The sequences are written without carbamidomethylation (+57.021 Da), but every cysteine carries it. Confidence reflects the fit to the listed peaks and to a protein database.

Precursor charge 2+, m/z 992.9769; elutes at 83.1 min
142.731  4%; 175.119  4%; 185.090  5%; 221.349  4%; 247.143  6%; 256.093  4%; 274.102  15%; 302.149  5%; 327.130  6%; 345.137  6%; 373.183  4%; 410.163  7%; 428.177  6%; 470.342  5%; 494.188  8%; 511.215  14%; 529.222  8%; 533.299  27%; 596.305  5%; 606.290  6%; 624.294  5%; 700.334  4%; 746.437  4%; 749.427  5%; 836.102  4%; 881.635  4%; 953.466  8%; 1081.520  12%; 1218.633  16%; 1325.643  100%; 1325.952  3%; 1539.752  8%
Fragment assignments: 175.119 = y1, 256.093 = b3-H2O, 274.102 = b3, 302.149 = internal PFG, 327.130 = b4-H2O, 345.137 = b4, 373.183 = internal PFGA, 428.177 = b5-H2O, 529.222 = b6-H2O, 533.299 = y5, 606.290 = y12-NH3^2, 953.466 = y9, 1081.520 = y11, 1325.643 = y13, 1539.752 = y15
Peptide: TGDATTLPFGAASFDAVTSR, probability 0.90
Calculated monoisotopic mass: 1983.9538 Da; Mass error: -7.3 ppm; Bond coverage: 8 of 19; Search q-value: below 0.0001; Protein's organism: Nitrospira moscoviensis; Measured neutral mass: 1983.939 Da; Order not fixed by the main ion series: T1-D3, T6-L7, P8-F9, G10-A11, A12-D15, A16-S19

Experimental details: Biological source: Nitrospira moscoviensis. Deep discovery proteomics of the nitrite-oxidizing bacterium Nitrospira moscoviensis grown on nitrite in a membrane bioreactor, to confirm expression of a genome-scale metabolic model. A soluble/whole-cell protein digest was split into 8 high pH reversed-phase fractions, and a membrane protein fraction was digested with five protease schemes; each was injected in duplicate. Sample details: run type: fraction series; strain: M-1; genome: NZ_CP011801.1; material: cells; medium: NOB mineral salts medium with nitrite; setting: membrane bioreactor, steady state; extract: soluble protein fraction, high pH reversed-phase fractionated; fraction: high pH fraction 8. The proteins had been digested by trypsin. The measurements were made on Q Exactive.